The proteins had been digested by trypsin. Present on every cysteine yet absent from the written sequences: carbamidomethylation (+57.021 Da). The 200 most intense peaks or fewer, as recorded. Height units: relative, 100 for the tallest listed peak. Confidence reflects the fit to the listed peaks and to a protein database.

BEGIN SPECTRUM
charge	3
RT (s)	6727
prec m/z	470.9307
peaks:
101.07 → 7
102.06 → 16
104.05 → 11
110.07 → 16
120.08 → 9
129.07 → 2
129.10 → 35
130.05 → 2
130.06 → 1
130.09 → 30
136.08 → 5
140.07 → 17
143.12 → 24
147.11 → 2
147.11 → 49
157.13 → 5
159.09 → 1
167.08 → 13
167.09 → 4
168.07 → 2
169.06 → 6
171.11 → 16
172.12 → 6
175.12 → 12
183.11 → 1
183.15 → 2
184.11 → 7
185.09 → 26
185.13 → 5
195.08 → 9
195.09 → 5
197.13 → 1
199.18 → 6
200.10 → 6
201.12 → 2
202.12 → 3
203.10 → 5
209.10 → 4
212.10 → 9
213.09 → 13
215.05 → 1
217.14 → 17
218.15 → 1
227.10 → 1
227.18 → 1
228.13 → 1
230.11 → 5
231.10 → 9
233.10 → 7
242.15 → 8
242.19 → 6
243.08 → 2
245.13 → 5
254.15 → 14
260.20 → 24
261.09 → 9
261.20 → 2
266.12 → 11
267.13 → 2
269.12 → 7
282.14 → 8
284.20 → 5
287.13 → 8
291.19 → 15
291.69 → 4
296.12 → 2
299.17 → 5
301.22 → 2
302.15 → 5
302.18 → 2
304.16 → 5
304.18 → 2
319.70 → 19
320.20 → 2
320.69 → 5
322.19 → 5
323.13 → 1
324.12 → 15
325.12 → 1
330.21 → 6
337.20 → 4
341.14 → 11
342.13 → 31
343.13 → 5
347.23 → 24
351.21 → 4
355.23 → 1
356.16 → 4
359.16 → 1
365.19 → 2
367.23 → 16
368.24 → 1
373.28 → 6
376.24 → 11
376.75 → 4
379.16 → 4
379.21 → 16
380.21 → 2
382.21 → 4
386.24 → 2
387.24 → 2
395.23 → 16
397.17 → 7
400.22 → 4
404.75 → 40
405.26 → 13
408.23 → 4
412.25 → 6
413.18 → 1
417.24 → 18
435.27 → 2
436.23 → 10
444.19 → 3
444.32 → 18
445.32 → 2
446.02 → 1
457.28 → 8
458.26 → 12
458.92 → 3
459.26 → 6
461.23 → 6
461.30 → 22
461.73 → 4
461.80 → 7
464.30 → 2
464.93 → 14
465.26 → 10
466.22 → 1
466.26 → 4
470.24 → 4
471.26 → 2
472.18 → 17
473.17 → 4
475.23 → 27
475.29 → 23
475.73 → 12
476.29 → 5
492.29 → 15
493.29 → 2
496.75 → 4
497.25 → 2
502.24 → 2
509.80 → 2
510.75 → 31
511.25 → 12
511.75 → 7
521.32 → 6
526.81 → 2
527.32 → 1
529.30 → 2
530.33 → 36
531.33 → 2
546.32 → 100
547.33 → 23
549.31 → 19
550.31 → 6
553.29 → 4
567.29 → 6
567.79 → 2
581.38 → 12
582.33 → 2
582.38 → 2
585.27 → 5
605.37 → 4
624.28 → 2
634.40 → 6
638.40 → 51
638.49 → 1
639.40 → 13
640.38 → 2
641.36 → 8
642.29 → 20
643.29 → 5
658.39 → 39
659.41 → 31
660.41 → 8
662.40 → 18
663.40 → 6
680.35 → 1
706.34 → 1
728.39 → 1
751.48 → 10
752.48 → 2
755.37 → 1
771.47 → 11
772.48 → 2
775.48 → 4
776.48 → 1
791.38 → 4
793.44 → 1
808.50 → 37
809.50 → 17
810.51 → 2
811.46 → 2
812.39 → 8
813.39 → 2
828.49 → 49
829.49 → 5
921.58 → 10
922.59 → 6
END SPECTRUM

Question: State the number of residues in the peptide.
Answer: 13 residues in total.

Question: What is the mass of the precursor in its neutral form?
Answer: A neutral mass of 1409.770 Da follows from (m/z − 1.00728) × 3.

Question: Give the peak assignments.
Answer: 147.11 -> y1 +K, 260.20 -> y2 +L, 373.28 -> y3 +I, 444.32 -> y4 +A, 581.38 -> y5 +H, 291.19 -> y5^2+, 638.40 -> y6 +G, 319.70 -> y6^2+, 751.48 -> y7 +L, 376.24 -> y7^2+, 808.50 -> y8 +G, 404.75 -> y8^2+, 921.58 -> y9 +L, 461.30 -> y9^2+, 526.81 -> y10^2+ +M, 230.11 -> b2 +QT, 359.16 -> b3 +E, 129.10 -> y1-H2O, 130.09 -> y1-NH3, 242.19 -> y2-H2O, 582.33 -> y11-H2O^2+, 212.10 -> b2-H2O, 213.09 -> b2-NH3, 341.14 -> b3-H2O, 342.13 -> b3-NH3, 473.17 -> b4-NH3, 585.27 -> b5-H2O, 642.29 -> b6-H2O, 755.37 -> b7-H2O, 812.39 -> b8-H2O, 475.23 -> b9-H2O^2+, 510.75 -> b10-H2O^2+, 567.29 -> b11-H2O^2+, 101.07 -> a1, 202.12 -> a2, 464.93 -> precursor-H2O^3+, 228.13 -> internal GLG, 266.12 -> internal GHA, 284.20 -> internal LGL, 302.15 -> internal MLG, 322.19 -> internal HAI, 365.19 -> internal GLGH, 379.21 -> internal LGHA, 435.27 -> internal HAIL, 102.06 -> immonium E, 104.05 -> immonium M, 110.07 -> immonium H, 261.20 -> y2 isotope, 267.13 -> internal GHA isotope, 291.69 -> y5^2+ isotope, 320.20 -> y6^2+ isotope, 343.13 -> b3-NH3 isotope, 376.75 -> y7^2+ isotope, 380.21 -> internal LGHA isotope, 405.26 -> y8^2+ isotope, 445.32 -> y4 isotope, 461.80 -> y9^2+ isotope, 465.26 -> precursor-H2O^3+ isotope, 475.73 -> b9-H2O^2+ isotope, 511.25 -> b10-H2O^2+ isotope, 511.75 -> b10-H2O^2+ 2nd isotope, 527.32 -> y10^2+ isotope, 567.79 -> b11-H2O^2+ isotope, 582.38 -> y5 isotope, 639.40 -> y6 isotope, 643.29 -> b6-H2O isotope, 752.48 -> y7 isotope, 809.50 -> y8 isotope, 810.51 -> y8 2nd isotope, 813.39 -> b8-H2O isotope, 922.59 -> y9 isotope

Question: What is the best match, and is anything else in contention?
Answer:
1) QTEMLGLGHAILK | confident, 99%